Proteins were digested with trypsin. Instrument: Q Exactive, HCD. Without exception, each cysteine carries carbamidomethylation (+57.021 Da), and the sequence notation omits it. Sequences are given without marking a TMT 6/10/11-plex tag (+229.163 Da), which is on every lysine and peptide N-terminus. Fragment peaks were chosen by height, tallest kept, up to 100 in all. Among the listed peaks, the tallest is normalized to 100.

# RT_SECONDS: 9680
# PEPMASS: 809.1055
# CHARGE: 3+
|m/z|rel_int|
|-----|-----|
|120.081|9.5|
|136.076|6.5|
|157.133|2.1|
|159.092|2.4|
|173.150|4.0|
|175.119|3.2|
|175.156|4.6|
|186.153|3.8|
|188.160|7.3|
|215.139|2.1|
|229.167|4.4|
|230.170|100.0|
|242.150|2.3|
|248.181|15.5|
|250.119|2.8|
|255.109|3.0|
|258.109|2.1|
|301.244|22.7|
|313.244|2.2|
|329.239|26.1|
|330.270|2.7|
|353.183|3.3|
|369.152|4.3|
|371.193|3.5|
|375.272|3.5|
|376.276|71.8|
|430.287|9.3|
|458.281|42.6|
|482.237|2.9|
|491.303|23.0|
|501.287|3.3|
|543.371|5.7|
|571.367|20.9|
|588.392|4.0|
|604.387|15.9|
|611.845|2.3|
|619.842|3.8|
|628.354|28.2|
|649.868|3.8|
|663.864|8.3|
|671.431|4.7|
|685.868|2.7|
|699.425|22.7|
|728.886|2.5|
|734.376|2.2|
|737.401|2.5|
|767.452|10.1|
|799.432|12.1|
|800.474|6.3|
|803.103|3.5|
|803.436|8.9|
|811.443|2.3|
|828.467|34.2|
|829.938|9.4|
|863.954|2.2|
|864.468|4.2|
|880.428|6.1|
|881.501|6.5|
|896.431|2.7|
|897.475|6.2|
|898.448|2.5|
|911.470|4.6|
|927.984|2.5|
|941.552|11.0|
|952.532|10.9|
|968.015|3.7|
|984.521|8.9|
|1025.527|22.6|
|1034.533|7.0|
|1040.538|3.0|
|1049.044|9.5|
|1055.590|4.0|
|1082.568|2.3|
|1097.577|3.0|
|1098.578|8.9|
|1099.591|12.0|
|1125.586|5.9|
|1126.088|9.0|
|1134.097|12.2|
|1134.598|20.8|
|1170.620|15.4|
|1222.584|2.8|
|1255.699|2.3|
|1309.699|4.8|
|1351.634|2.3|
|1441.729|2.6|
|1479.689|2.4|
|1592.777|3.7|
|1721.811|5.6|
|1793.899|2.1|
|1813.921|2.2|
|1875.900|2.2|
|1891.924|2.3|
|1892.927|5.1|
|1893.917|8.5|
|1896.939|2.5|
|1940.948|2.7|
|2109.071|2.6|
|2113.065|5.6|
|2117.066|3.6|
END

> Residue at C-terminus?
Residue: lysine (K).

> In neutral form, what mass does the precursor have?
2424.295 Da, calculated as (m/z − 1.00728) × 3.

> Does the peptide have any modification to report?
No modification to report.

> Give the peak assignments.
120.081 = Imm-F, 136.076 = Imm-Y, 230.170 = intact tag, 242.150 = LQ internal, 258.109 = QE internal, 301.244 = a1, 329.239 = b1, 353.183 = ELQ-H2O internal, 371.193 = ELQ internal, 376.276 = y1, 430.287 = a2, 458.281 = b2, 491.303 = y2, 543.371 = a3, 571.367 = b3, 604.387 = y3, 619.842 = y8-NH3^2, 628.354 = y8^2, 663.864 = b9^2, 671.431 = a4, 685.868 = y9^2, 699.425 = b4, 728.886 = b10-NH3^2, 734.376 = y10-NH3^2, 737.401 = b10^2, 767.452 = y4, 799.432 = y11^2, 800.474 = a5, 803.103 = precursor-H2O^3, 803.436 = precursor-NH3^3, 811.443 = b5-NH3, 828.467 = b5, 829.938 = b12^2, 863.954 = y12^2, 864.468 = y5-NH3, 881.501 = y5, 911.470 = b13^2, 927.984 = y13^2, 941.552 = b6, 952.532 = y6, 968.015 = b14^2, 984.521 = y14^2, 1025.527 = b15^2, 1040.538 = y15-NH3^2, 1049.044 = y15^2, 1055.590 = b7, 1082.568 = y7-NH3, 1099.591 = y7, 1170.620 = b8, 1255.699 = y8, 1309.699 = b9-NH3

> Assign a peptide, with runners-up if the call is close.
VELQELNDRFANYIDK (prob. 0.99)